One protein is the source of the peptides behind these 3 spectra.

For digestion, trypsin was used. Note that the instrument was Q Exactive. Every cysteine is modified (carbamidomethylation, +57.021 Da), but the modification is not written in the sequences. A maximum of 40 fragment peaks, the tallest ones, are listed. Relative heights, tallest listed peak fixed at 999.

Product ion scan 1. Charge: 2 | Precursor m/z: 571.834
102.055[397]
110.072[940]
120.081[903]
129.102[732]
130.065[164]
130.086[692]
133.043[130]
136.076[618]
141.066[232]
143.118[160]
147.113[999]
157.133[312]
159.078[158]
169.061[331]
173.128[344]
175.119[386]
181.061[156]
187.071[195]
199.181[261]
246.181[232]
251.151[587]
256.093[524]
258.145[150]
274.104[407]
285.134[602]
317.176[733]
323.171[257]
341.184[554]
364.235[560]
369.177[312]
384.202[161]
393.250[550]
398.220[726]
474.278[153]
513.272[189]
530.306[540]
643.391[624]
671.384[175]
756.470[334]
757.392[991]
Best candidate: EGSLLLHFVK, near certain
Peak assignments:
102.06 → a1
110.07 → imm H
120.08 → imm F
129.10 → y1-H2O
130.09 → y1-NH3
147.11 → y1
159.08 → a2
169.06 → b2-H2O
187.07 → b2
246.18 → y2
251.15 → LH internal
256.09 → b3-H2O
258.15 → GSL internal
274.10 → b3
285.13 → HF internal
364.24 → LLH internal
369.18 → b4-H2O
384.20 → HFV internal
393.25 → y3
398.22 → LHF internal
530.31 → y4
643.39 → y5
756.47 → y6

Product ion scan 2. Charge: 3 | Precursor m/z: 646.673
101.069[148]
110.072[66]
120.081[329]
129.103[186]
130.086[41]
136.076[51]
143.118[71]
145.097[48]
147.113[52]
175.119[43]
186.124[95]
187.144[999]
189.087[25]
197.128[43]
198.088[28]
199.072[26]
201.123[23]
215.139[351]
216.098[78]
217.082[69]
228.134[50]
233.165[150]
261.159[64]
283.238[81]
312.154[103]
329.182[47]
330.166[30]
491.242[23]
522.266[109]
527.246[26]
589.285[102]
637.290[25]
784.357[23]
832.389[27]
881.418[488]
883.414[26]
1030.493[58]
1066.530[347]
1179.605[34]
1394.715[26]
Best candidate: TIDTLNTIGKPFDEAFR, near certain
Peak assignments:
120.08 → imm F
175.12 → y1
186.12 → GK internal
187.14 → a2
189.09 → DT-CO internal
197.13 → b2-H2O
198.09 → NT-H2O internal
199.07 → DT-H2O internal
215.14 → b2
216.10 → NT internal
217.08 → DT internal
228.13 → LN internal
312.15 → b3-H2O
329.18 → TLN internal
330.17 → b3
522.27 → y4
637.29 → y5
784.36 → y6
881.42 → y7
1066.53 → y9
1179.61 → y10
1394.72 → y12

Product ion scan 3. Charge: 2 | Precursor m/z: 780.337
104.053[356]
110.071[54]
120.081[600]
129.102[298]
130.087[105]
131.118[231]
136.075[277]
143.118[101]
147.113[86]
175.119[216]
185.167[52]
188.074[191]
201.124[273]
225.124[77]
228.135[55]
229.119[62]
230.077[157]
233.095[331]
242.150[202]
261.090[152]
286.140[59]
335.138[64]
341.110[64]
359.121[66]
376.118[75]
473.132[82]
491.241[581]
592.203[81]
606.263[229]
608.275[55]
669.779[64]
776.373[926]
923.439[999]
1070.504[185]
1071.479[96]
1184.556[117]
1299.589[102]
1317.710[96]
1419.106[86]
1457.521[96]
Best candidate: MEDNFFGLDANMR, near certain
Peak assignments:
104.05 → imm M
120.08 → imm F
175.12 → y1
201.12 → LD-CO internal
229.12 → LD internal
230.08 → DN internal
233.10 → a2
261.09 → b2
286.14 → GLD internal
341.11 → EDN-H2O internal
359.12 → EDN internal
376.12 → b3
473.13 → b4-NH3
491.24 → y4
606.26 → y5
776.37 → y7
923.44 → y8
1070.50 → y9
1184.56 → y10
1299.59 → y11

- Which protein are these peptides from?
  DUF306 domain-containing protein (TPE_1464, S6A8J9, Treponema pedis).

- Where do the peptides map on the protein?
  MEDNFFGLDANMR (64-76), TIDTLNTIGKPFDEAFR (123-139), EGSLLLHFVK (161-170).

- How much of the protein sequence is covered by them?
  The coverage comes to 40 of 171 residues, or 23%.